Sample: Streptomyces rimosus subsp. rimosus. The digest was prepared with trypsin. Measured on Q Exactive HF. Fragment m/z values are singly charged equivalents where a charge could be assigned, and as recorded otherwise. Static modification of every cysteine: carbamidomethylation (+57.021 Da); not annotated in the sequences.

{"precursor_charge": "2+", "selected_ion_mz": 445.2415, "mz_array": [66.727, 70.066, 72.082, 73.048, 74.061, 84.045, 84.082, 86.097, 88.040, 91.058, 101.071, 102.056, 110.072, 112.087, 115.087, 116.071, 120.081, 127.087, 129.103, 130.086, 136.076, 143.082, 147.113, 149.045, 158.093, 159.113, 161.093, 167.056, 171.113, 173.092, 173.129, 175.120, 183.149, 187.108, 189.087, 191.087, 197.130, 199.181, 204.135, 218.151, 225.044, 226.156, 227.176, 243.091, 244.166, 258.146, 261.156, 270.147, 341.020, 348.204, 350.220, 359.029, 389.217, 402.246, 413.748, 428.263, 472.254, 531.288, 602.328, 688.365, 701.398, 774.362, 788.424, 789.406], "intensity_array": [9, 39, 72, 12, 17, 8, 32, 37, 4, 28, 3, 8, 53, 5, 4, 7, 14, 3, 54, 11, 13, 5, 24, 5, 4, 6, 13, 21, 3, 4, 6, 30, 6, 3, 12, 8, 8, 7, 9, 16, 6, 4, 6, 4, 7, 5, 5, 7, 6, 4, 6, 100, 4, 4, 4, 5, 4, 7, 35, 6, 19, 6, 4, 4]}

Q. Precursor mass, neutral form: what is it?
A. In daltons, 888.468, from (m/z − 1.00728) × 2.

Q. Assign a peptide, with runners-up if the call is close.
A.
- TSVAENLR, 99%

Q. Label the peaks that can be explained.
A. 175.120: y1 +R | 402.246: y3 +NL | 531.288: y4 +E | 602.328: y5 +A | 701.398: y6 +V | 788.424: y7 +S | 189.087: b2 +TS | 158.093: y1-NH3 | 270.147: b3-H2O | 74.061: a1 | 161.093: a2 | 258.146: internal-SVA | 72.082: imm(V) | 84.045: imm(E-H2O) | 86.097: imm(L/I) | 102.056: imm(E) | 112.087: imm(R-NH3)

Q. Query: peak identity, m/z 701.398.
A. The m/z 701.398 peak is y6, meaning the last 6 residues (VAENLR), charge 1+.

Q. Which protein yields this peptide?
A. Dipeptide transport system permease protein DppB (dppB5, A0ABY3YZD7), residues 195 to 202.

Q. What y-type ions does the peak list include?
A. y1, y3, y4, y5, y6 and y7.

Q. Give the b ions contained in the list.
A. b2.